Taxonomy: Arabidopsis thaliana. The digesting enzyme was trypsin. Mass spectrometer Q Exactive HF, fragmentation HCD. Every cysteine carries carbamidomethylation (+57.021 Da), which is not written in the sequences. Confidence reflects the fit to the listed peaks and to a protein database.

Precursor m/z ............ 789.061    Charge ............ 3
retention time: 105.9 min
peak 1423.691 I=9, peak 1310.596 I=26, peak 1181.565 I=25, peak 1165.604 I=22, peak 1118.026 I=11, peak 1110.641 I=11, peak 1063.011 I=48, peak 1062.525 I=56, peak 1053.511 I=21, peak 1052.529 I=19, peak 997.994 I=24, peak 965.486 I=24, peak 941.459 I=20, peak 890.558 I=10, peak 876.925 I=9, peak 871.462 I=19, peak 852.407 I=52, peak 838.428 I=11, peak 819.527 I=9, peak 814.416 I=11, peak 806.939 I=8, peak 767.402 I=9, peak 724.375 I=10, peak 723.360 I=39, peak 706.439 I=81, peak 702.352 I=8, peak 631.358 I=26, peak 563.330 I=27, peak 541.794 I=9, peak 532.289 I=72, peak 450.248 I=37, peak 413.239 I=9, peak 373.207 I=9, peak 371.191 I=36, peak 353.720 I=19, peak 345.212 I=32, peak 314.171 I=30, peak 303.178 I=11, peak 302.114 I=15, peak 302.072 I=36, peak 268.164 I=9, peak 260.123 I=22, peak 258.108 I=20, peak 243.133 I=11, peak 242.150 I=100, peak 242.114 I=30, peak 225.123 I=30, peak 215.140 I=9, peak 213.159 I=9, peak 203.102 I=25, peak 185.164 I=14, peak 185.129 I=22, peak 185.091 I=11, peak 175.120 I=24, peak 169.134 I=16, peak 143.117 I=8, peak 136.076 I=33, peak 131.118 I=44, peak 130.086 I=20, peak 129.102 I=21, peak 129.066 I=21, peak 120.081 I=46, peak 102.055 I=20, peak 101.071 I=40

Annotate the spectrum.
175.120	y1
303.178	y2
450.248	y3
563.330	y4
723.360	y5
852.407	y6
965.486	y7
1181.565	y9
1310.596	y10
1423.691	y11
876.925	y14²⁺
941.459	y15²⁺
997.994	y16²⁺
1062.525	y17²⁺
242.150	b2
371.191	b3
767.402	y12-H2O²⁺
1053.511	y17-H2O²⁺
1118.026	y18-NH3²⁺
225.123	b2-NH3
215.140	int EL-CO
243.133	int EL
258.108	int QE
101.071	imm(Q)
102.055	imm(E)
120.081	imm(F)

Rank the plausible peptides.
IQELENSKIESELECIFQR
ID confidence: 0.99
Not ruled out: nothing close

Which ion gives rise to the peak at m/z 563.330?
The m/z 563.330 peak is y4, meaning the last 4 residues (IFQR), charge 1+.

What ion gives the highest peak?
Ion b2 is the peak at m/z 242.150: the first 2 residues (IQ), charge 1+.